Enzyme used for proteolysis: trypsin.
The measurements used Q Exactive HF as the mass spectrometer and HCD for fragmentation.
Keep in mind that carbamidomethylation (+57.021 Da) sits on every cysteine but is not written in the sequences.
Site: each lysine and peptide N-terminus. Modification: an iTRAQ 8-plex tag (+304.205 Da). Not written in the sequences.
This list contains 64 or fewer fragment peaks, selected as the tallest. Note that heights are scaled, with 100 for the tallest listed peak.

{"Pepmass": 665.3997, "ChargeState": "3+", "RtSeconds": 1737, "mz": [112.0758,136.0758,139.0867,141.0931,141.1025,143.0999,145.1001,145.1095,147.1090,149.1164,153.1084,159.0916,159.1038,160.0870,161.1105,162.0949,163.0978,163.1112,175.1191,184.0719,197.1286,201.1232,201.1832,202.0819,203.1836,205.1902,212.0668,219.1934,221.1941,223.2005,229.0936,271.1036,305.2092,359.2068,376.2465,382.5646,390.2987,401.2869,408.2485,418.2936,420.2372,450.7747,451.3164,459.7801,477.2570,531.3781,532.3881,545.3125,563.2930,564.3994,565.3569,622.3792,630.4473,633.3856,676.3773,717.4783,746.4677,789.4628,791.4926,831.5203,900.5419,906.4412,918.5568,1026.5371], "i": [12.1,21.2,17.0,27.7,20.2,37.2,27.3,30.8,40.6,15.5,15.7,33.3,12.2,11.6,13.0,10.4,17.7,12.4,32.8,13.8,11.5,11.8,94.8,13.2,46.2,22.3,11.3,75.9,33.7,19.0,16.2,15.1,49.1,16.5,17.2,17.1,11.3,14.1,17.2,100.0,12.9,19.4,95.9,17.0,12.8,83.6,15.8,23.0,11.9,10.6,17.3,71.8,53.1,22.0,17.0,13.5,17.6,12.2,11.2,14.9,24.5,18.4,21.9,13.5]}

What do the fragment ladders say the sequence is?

The precursor is at m/z 665.3997, its charge is 3+, and its neutral mass is 1993.177 Da.

Reading the y ions from the C-terminus, with water plus a proton (19.018) as the start:
y1 451.3164: +432.2986 = K(+304.21)
y2 565.3569: +114.0405 = N
y3 622.3792: +57.0223 = G
The last y ion falls 1371.81 short of MH+, which corresponds to an unresolved gap

b ions, from the N-terminus, starting at a proton (1.007):
b1 418.2936: +417.2863 = L/I with the terminal +304.21
b2 531.3781: +113.0845 = L/I
b3 630.4473: +99.0692 = V
b4 717.4783: +87.0310 = S
b5 831.5203: +114.0420 = N
b6 918.5568: +87.0365 = S

Between the cleavages of b 918.5568 and y 622.3792, by the precursor mass: 454.26 = an unresolved gap

Together the steps give LLVSNS(454.26 Da)GNK, with each open stretch written as its mass. I and L are not distinguished.

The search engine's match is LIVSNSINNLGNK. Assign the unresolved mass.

Gap 454.26 -> INNL (454.254)
Total: 1993.178 Da calculated, 1993.177 Da from the precursor.

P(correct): 0.99
Peak annotations:
451.3164	y1
565.3569	y2
622.3792	y3
418.2936	b1
531.3781	b2
630.4473	b3
717.4783	b4
831.5203	b5
918.5568	b6
900.5419	b6-H2O
390.2987	a1
305.2092	cleaved tag